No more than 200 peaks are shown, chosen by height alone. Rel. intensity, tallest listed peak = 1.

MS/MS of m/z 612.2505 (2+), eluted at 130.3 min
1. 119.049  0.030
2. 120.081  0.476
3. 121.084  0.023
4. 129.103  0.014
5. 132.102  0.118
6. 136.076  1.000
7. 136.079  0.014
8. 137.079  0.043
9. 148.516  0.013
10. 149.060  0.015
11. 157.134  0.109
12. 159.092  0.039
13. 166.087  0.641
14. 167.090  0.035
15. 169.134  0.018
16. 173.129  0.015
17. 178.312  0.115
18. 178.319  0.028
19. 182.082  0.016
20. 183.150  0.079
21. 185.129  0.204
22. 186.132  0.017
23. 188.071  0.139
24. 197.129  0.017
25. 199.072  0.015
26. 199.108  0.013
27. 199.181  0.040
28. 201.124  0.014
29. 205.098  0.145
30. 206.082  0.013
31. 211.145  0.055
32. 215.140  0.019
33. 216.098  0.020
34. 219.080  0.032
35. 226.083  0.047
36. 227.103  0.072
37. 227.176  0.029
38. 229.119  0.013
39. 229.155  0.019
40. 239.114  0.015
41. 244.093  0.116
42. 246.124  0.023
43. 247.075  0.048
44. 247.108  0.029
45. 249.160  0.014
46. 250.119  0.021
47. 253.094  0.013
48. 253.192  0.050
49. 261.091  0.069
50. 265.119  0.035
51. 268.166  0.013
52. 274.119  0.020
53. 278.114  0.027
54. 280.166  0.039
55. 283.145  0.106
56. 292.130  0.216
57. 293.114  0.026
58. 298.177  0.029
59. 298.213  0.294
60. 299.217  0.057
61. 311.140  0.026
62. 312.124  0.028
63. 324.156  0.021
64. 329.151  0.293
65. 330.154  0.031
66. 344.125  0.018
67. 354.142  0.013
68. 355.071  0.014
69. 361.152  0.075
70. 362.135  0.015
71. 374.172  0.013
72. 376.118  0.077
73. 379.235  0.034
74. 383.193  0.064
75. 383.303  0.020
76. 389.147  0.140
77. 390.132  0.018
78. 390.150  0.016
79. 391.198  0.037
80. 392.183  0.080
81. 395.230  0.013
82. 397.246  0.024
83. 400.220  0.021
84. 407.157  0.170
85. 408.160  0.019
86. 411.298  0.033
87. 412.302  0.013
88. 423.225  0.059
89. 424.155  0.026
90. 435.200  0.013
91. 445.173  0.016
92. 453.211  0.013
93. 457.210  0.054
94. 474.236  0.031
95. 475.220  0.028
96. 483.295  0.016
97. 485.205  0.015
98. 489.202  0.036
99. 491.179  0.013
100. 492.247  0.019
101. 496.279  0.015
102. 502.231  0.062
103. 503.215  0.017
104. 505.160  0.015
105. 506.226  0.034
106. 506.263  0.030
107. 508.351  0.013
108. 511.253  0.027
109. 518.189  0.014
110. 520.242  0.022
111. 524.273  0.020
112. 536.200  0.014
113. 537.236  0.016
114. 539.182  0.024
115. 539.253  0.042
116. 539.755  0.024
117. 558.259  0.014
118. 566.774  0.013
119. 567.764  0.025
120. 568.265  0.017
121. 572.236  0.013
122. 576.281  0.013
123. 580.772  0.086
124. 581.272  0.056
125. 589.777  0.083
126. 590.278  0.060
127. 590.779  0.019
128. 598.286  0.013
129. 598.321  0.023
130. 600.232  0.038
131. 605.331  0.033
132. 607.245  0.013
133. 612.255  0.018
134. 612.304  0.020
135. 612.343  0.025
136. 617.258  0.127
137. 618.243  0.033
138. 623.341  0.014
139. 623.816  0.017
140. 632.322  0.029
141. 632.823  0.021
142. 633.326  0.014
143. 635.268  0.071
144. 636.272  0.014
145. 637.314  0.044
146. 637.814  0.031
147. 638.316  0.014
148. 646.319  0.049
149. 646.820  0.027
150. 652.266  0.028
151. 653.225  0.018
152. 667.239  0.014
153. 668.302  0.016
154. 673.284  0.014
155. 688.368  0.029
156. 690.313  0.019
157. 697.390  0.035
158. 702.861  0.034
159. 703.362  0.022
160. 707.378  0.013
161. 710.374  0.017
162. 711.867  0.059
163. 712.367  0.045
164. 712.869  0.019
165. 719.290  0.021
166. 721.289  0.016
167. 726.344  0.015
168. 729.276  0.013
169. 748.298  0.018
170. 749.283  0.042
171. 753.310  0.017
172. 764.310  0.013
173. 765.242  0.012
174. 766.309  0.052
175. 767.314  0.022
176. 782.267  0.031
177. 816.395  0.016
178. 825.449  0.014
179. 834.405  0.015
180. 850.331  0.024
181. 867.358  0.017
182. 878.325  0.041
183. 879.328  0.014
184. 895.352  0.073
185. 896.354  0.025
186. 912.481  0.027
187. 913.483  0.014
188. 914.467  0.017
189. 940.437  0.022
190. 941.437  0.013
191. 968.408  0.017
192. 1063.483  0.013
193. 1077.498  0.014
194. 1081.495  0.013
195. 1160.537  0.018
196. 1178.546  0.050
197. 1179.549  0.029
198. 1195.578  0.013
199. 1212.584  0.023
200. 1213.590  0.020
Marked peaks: 120.081: immonium F, 121.084: immonium F M+1, 136.076: immonium Y, 137.079: immonium Y M+1, 166.087: y(1), 167.090: y(1) M+1, 201.124: internal-LD-CO, 216.098: a(2), 219.080: internal-DM-CO, 226.083: b(2)-H2O, 229.119: internal-LD, 244.093: b(2), 247.075: internal-DM, 250.119: internal-NY-CO, 261.091: internal-ME, 265.119: internal-EY-CO, 278.114: internal-NY, 293.114: internal-EY, 311.140: y(2)-H2O, 329.151: y(2), 330.154: y(2) M+1, 376.118: internal-DME, 389.147: b(3)-H2O, 390.132: b(3)-NH3, 390.150: b(3)-H2O M+1, 391.198: internal-NYL, 392.183: internal-YLD, 407.157: b(3), 408.160: b(3) M+1, 424.155: internal-MEY, 489.202: internal-LDME, 492.247: a(4), 502.231: b(4)-H2O, 503.215: b(4)-NH3, 506.226: internal-NYLD, 520.242: b(4), 539.182: internal-DMEY, 612.255: precursor²⁺, 617.258: b(5)-H2O, 618.243: b(5)-NH3, 635.268: b(5), 636.272: b(5) M+1, 748.298: b(6)-H2O, 749.283: b(6)-NH3, 766.309: b(6), 767.314: b(6) M+1, 867.358: a(7), 878.325: b(7)-NH3, 879.328: b(7)-NH3 M+1, 895.352: b(7), 896.354: b(7) M+1
Putative peptide: ENYLDMEYF
Match confidence: very high
Elemental formula: C56H74N10O19S
Precursor error: +1.0 ppm
Bonds covered: 7 of 8
Observed mass: 1222.486 Da
Stretches of unproven order: E1-N2

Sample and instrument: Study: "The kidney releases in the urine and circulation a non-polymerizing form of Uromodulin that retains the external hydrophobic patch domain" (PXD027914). The sample was taken from Homo sapiens. Conditions of this sample: method: Orbitrap Fusion Lumos, chymotrypsin digest, EThcD. Enzymatic digestion was performed using chymotrypsin. Fragment ions were generated by HCD.